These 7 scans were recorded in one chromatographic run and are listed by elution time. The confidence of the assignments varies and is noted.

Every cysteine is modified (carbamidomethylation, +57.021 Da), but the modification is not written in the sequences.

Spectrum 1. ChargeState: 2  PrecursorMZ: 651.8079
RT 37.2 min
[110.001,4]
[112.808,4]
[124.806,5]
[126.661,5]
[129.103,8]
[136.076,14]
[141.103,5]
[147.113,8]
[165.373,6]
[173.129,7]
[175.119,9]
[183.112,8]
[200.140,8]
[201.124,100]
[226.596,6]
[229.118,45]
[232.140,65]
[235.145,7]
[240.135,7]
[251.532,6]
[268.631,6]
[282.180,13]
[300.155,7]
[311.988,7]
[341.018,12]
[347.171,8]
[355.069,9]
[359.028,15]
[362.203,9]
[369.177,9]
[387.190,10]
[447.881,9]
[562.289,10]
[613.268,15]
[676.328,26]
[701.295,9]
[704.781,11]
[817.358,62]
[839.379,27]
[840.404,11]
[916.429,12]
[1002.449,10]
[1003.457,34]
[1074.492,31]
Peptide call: N[+0.9840]IASVGFHEDGR
Assignment confidence: high
Fragment matches: 201.124 a2 | 232.140 y2 | 817.358 y7 | 229.118 b2 | 1003.457 y9 | 1074.492 y10 | 613.268 y5 | 916.429 y8 | 387.190 b4 | 175.119 y1 | 369.177 b4-H2O | 347.171 y3 | 300.155 b3

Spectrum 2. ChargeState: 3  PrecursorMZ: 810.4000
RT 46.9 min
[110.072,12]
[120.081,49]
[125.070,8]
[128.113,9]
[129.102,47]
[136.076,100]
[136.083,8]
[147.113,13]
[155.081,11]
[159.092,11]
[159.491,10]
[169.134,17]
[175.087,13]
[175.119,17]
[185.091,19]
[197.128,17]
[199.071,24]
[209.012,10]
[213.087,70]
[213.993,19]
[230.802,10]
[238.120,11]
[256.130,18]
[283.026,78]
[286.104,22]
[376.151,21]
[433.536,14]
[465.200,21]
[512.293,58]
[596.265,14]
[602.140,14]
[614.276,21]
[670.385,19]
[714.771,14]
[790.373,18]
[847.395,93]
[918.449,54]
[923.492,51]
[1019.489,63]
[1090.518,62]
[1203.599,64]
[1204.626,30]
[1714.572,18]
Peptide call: N[+0.9840]TSPGTVGSDPVILATAGYDHTVR
Assignment confidence: fairly high
Fragment matches: 136.076 Imm-Y | 847.395 y7 | 213.087 int DP | 1203.599 y11 | 1019.489 y9 | 1090.518 y10 | 512.293 y4 | 918.449 y8 | 199.071 b2-H2O | 286.104 b3-H2O | 185.091 int SP | 256.130 int PGT | 790.373 y6 | 197.128 int PV | 169.134 int PV-CO | 175.119 y1 | 110.072 Imm-H | 238.120 int PGT-H2O | 155.081 int PG

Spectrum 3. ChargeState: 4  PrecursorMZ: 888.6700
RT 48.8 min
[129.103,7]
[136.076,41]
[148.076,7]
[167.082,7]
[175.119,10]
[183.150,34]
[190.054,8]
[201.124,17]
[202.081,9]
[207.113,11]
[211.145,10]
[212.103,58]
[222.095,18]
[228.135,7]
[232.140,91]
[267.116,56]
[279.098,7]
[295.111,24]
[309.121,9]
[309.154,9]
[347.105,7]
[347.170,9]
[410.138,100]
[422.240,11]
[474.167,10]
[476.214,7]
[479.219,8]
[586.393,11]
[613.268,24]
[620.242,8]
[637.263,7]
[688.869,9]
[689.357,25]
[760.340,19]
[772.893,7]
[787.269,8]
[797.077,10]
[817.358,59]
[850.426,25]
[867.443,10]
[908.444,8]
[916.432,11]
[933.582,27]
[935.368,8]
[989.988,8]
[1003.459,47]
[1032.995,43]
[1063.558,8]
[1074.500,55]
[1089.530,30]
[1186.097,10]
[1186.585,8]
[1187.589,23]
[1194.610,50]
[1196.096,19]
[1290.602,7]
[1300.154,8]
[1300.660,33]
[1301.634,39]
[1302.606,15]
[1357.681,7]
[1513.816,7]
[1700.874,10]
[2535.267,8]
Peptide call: MYDLNSNNPN[+0.9840]PIISYDGVNKNIASVGFHEDGR
Assignment confidence: low
Other possibilities: MYDLNSNN[+0.9840]PNPIISYDGVNKNIASVGFHEDGR, very low; MYDLNSN[+0.9840]NPNPIISYDGVNKNIASVGFHEDGR, very low; MYDLNSNNPNPIISYDGVNKNIASVGFHEDGR at M+1, very low
Fragment matches (first sequence): 410.138 b3 | 232.140 y2 | 817.358 y7 | 212.103 int NP | 267.116 a2 | 1074.500 y10 | 1194.610 y22(2+) | 1003.459 y9 | 1032.995 y19(2+) | 136.076 Imm-Y | 1301.634 y12 | 183.150 int PI-CO | 1300.660 y24(2+) | 1089.530 y20(2+) | 689.357 int PIISYD | 850.426 y16(2+) | 295.111 b2 | 613.268 y5 | 1187.589 y11 | 760.340 y6 | 201.124 int IS | 916.432 y8 | 867.443 y24(3+) | 211.145 int PI | 175.119 y1 | 1186.097 y22-NH3(2+) | 347.170 y3 | 202.081 int NS | 935.368 b8-NH3 | 620.242 b5-NH3 | 476.214 y4 | 279.098 int YD | 228.135 int LN | 1357.681 y25(2+) | 637.263 b5

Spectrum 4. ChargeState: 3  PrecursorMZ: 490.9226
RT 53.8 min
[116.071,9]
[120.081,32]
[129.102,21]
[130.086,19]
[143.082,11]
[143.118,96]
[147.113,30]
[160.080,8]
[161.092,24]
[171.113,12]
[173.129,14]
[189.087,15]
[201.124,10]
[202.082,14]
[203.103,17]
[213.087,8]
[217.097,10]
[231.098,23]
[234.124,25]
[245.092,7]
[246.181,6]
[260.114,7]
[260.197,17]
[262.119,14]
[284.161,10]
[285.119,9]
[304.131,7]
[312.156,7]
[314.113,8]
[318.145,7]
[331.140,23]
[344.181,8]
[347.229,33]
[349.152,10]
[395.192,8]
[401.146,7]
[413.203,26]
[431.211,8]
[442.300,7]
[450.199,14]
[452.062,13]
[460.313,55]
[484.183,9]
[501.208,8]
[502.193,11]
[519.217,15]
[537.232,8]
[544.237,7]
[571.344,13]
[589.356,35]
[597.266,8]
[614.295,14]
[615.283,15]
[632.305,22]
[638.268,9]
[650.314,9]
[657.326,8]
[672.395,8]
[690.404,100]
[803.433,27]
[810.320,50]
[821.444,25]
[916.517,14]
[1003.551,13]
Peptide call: TSNFSLMTELSIK
Assignment confidence: high
Fragment matches: 690.404 y6 | 460.313 y4 | 589.356 y5 | 347.229 y3 | 120.081 Imm-F | 147.113 y1 | 803.433 y7-H2O | 821.444 y7 | 234.124 int NF-CO | 161.092 a2 | 331.140 int SNF-H2O | 231.098 int TE | 632.305 b6-H2O | 129.102 y1-H2O | 130.086 y1-NH3 | 260.197 y2 | 203.103 int TE-CO | 189.087 b2 | 519.217 b5-H2O | 173.129 int SL-CO | 202.082 int SN | 262.119 int NF | 450.199 b4 | 916.517 y8-H2O | 1003.551 y9-H2O | 571.344 y5-H2O | 201.124 int SL | 349.152 int SNF | 650.314 b6 | 285.119 b3-H2O | 344.181 int TEL | 537.232 b5 | 213.087 int TE-H2O | 672.395 y6-H2O | 431.211 int TELS | 442.300 y4-H2O

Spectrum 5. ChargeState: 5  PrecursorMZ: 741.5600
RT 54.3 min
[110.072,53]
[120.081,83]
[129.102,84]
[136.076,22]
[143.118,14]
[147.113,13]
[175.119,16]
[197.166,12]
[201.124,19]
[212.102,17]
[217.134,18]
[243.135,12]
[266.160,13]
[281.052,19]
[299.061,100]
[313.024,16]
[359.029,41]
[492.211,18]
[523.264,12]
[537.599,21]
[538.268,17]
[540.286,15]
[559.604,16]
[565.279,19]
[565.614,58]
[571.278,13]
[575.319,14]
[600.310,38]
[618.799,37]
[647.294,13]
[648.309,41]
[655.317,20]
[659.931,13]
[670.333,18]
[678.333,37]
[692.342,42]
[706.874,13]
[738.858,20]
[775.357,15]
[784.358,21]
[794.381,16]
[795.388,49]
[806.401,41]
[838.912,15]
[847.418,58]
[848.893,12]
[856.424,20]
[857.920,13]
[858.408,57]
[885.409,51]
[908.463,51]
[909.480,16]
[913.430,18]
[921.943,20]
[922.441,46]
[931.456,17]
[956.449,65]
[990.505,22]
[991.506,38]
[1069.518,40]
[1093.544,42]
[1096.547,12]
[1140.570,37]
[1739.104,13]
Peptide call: KIDAFQHMQHFVQTMQQQAQHAIATEDQQHK at M+1
Assignment confidence: medium
Fragment matches: 129.102 y1-H2O | 120.081 Imm-F | 956.449 y8 | 847.418 b14-H2O(2+) | 858.408 y15-NH3(2+) | 110.072 Imm-H | 885.409 y7 | 922.441 y16-NH3(2+) | 692.342 b11(2+) | 1069.518 y9 | 618.799 b10(2+) | 1140.570 y10 | 537.599 b13(3+) | 784.358 y6 | 856.424 b14(2+) | 655.317 y5 | 738.858 y13(2+) | 921.943 b15(2+) | 913.430 b15-NH3(2+) | 794.381 y14-NH3(2+) | 540.286 y4 | 575.319 b5 | 147.113 y1 | 571.278 b14(3+) | 857.920 y15-H2O(2+) | 266.160 y2-H2O | 523.264 y4-NH3

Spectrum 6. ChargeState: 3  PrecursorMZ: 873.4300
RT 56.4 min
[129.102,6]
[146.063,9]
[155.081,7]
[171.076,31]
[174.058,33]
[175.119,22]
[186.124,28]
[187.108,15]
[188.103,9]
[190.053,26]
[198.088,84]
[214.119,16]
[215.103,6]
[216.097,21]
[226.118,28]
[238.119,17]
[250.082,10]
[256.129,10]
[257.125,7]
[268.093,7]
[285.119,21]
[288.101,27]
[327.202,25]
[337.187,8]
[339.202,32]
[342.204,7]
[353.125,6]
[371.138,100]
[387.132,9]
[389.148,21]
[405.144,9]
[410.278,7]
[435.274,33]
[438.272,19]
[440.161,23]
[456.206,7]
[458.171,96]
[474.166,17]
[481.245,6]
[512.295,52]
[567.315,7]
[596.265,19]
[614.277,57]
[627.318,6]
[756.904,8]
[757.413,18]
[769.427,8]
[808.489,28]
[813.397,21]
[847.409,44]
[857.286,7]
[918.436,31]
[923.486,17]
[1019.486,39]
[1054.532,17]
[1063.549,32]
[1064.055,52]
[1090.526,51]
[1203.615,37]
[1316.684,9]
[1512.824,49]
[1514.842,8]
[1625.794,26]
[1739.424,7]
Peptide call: [+43.0058]-M[+15.9949]NTSPGTVGSDPVILATAGYDHTVR
Assignment confidence: fairly high
Fragment matches: 512.295 y4 | 1064.055 y21(2+) iso1 | 1090.526 y10 | 1512.824 y14 | 847.409 y7 | 1019.486 y9 | 1203.615 y11 | 1063.549 y21(2+) | 918.436 y8 | 175.119 y1 | 1054.532 y21-H2O(2+) | 238.119 int PGT-H2O | 256.129 int PGT | 1316.684 y12 | 756.904 y14(2+) | 627.318 y5

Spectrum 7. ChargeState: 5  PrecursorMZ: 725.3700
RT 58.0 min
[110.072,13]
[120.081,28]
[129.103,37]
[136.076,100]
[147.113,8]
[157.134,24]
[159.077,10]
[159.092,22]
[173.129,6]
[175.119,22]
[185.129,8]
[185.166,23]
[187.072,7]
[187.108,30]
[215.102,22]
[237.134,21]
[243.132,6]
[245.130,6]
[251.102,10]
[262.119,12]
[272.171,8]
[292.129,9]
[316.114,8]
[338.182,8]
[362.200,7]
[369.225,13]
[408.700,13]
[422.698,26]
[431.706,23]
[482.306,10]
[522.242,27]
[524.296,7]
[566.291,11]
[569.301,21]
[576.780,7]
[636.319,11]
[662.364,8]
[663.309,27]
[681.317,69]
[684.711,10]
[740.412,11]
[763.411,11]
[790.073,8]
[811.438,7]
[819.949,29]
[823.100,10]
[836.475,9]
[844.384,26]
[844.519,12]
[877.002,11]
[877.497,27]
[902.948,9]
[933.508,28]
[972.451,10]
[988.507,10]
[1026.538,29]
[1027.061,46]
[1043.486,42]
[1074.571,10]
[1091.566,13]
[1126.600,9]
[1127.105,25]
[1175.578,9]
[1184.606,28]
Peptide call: VHTVEDYQAIVDAEWN[+0.9840]ILYDKLEKIHHSGAK
Assignment confidence: high
Fragment matches: 136.076 Imm-Y | 681.317 b6 | 1027.061 y17(2+) | 1043.486 b9 | 129.103 y1-H2O | 187.108 int VD-CO | 819.949 y14(2+) | 1184.606 y20(2+) | 522.242 b9(2+) | 663.309 b6-H2O | 877.497 y8 | 422.698 b7(2+) | 844.384 b7 | 1127.105 y19(2+) | 157.134 int AI-CO | 215.102 int VD | 159.092 Imm-W | 237.134 b2 | 110.072 Imm-H | 1091.566 y18(2+) | 636.319 y6 | 566.291 b5 | 763.411 y13(2+) | 972.451 b8 | 159.077 int DA-CO | 823.100 y21(3+) | 1175.578 y20-H2O(2+) | 292.129 int YQ | 316.114 int DAE | 338.182 b3 | 790.073 y20(3+) | 185.129 int AI | 147.113 y1 | 362.200 y4 | 811.438 y14-NH3(2+) | 187.072 int DA | 243.132 int LE

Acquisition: Sample: Homo sapiens. The digest was prepared with trypsin. Fragmented using HCD.